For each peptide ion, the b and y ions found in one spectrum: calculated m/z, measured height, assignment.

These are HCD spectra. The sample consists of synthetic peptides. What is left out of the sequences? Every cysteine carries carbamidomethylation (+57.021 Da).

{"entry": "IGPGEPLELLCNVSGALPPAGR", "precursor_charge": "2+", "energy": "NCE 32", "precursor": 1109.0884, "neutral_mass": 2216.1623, "mass_to_charge": [175.119, 232.140, 400.230, 454.230, 497.283, 551.282, 610.367, 664.366, 681.404, 738.426, 793.409, 825.458, 906.493, 924.526, 1019.577, 1024.036, 1038.569, 1052.546, 1198.600, 1311.684, 1424.768, 1553.810, 1666.895, 1763.947], "abundance": [4, 4, 10, 6, 100, 4, 12, 4, 3, 9, 7, 23, 8, 6, 2, 6, 14, 3, 26, 21, 19, 10, 3, 30], "annotation": ["y1", "y2", "y4", "b5", "y5", "b6", "y6", "b7", "y7", "y8", "b8", "y9", "b9", "y10", "b10", "y20++", "y11", "y21++", "y12", "y13", "y14", "y15", "y16", "y17"]}

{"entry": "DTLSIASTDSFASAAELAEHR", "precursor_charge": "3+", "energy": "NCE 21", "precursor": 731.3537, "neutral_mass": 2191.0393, "mass_to_charge": [175.119, 217.082, 330.166, 417.198, 530.282, 601.319, 644.818, 702.331, 752.855, 754.384, 796.371, 831.890, 888.432, 896.458, 931.948, 983.490, 988.490], "abundance": [2, 7, 8, 15, 6, 9, 3, 9, 9, 3, 48, 100, 27, 3, 48, 3, 8], "annotation": ["y1", "b2", "b3", "b4", "b5", "b6", "y12++", "y13++", "y14++", "y6", "y15++", "y16++", "y17++", "y8", "y18++", "y9", "y19++"]}

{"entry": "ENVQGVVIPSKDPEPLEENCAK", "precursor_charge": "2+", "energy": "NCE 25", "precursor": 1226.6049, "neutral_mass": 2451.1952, "mass_to_charge": [492.223, 528.241, 621.266, 627.310, 726.378, 839.462, 913.454, 960.445, 991.499, 1055.528, 1186.541, 1266.669, 1301.568, 1492.764, 1613.748, 1726.832, 1825.900], "abundance": [7, 5, 6, 20, 27, 40, 5, 18, 10, 8, 67, 43, 10, 9, 100, 18, 9], "annotation": ["y4", "b5", "y5", "b6", "b7", "b8", "y16++", "y8", "y18++", "y19++", "y10", "b12", "y11", "b14", "y14", "y15", "y16"]}

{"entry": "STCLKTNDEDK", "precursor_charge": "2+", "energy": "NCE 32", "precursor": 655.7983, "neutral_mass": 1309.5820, "mass_to_charge": [147.113, 189.087, 262.140, 349.118, 391.182, 462.202, 506.209, 561.758, 590.297, 612.282, 620.252, 721.300, 849.395, 920.414, 962.479, 1122.510, 1164.484], "abundance": [84, 24, 65, 48, 23, 8, 10, 92, 12, 42, 20, 94, 100, 19, 44, 38, 10], "annotation": ["y1", "b2", "y2", "b3", "y3", "b4", "y4", "y9++", "b5", "y10++", "y5", "y6", "y7", "b8", "y8", "y9", "b10"]}

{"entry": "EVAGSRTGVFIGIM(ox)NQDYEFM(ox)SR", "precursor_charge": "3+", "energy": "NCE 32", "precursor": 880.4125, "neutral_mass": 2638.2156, "mass_to_charge": [175.119, 229.118, 262.151, 409.186, 556.255, 587.814, 685.297, 758.379, 848.361, 857.448, 963.388, 1004.516, 1117.600, 1174.621, 1205.489, 1287.706], "abundance": [27, 18, 35, 26, 52, 13, 26, 15, 37, 60, 63, 58, 54, 100, 23, 29], "annotation": ["y1", "b2", "y2", "y3", "y4", "b12++", "y5", "b8", "y6", "b9", "y7", "b10", "b11", "b12", "y9", "b13"]}